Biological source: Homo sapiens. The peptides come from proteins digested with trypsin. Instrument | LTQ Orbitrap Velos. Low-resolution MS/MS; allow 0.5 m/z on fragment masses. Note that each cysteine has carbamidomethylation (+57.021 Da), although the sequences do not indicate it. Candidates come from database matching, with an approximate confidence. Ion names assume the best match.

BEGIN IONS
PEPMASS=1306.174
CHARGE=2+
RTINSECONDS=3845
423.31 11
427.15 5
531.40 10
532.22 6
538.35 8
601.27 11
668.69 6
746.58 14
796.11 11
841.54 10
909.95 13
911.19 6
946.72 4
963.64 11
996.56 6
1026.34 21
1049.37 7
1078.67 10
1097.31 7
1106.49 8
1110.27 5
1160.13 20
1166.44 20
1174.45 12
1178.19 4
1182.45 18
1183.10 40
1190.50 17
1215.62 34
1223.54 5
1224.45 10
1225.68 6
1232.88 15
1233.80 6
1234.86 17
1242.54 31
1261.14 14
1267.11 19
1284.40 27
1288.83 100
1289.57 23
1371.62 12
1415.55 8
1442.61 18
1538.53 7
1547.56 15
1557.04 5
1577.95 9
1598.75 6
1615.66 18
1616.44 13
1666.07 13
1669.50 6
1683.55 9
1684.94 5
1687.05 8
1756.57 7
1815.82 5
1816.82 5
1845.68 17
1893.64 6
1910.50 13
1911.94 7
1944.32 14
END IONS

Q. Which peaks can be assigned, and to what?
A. 531.40 is y5, 996.56 is y9, 1106.49 is y19++, 1242.54 is y22++, 538.35 is b5, 1615.66 is b14, 1687.05 is b15, 1815.82 is b16, 1371.62 is b12-NH3, 1598.75 is b14-NH3, 1816.82 is b16 isotope

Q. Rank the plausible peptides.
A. KSNAHYNLQNAFNLAEQHLGLTK
P(correct): 99%

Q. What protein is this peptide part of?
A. Spectrin beta chain, non-erythrocytic 1 (SPTBN1, Q01082), residues 227 to 249.

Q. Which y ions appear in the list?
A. y5, y9, y19 and y22.